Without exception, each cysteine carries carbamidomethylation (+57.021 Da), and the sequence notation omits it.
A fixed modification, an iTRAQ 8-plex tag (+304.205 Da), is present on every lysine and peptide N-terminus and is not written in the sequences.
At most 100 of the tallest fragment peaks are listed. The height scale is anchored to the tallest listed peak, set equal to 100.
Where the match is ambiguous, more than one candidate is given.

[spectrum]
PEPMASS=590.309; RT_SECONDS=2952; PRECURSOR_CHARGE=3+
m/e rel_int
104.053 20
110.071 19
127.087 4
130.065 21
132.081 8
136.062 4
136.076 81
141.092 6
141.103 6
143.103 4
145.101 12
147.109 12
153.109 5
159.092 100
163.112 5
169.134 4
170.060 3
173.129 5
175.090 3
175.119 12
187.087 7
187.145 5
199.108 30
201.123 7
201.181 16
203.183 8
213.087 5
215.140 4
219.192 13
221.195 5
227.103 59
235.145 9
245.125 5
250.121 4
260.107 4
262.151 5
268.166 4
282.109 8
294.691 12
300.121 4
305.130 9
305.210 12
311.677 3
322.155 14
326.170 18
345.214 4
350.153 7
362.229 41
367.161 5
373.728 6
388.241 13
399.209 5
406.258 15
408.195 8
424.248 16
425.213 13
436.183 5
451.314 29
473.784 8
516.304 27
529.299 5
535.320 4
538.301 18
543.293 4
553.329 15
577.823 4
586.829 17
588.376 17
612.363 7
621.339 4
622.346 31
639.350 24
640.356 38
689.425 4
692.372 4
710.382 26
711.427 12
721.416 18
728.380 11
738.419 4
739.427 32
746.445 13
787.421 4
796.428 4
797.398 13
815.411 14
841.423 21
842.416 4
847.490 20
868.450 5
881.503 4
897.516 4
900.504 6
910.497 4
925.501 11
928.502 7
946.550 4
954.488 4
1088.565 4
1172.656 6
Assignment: GPGPDSLMATLYSR
Estimated probability: 99%
Mods: only the fixed ones; Chemical formula: C70[13C]7H125N20[15N]O24S; Monoisotopic mass: 1767.9132 Da; Explained intensity: 32%; Bond coverage: 11 of 13; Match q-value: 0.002; Species: Capra hircus; Order not shown by the fragments: P2-G3, P4-D5
Fragment matches:
m/z 136.076: imm Y
m/z 362.229: b1
m/z 516.304: b3
m/z 710.382: y6
m/z 639.350: y5
m/z 841.423: y7
m/z 104.053: imm M
m/z 538.301: y4
m/z 815.411: b6
m/z 797.398: b6-H2O
m/z 425.213: y3
m/z 175.119: y1
m/z 305.210: tag ion
m/z 728.380: b5
m/z 282.109: int PDS-H2O
m/z 408.195: y3-NH3
m/z 928.502: b7
m/z 900.504: a7
m/z 245.125: y2-NH3
m/z 262.151: y2
m/z 367.161: int PGPD
m/z 621.339: y5-H2O
m/z 692.372: y6-H2O
m/z 787.421: a6
m/z 300.121: int PDS
m/z 910.497: b7-H2O
Probable co-eluting peptide: TFSVWYVPEVTGTHK [z=4] - y1 451.314, b2 553.329, y2 588.376, b3 640.356, y3 689.425, b4 739.427, y4 746.445, y5 847.490, b5 925.501, b6 1088.565, y8 1172.656

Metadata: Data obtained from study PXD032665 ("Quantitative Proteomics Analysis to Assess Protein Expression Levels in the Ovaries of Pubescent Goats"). The sample derives from Capra hircus. Sample details: strain: Anhui white goat; material: ovary; itraq mix: prepubertal and pubertal ovaries. The proteins underwent trypsin digestion. The spectra were recorded on Q Exactive HF.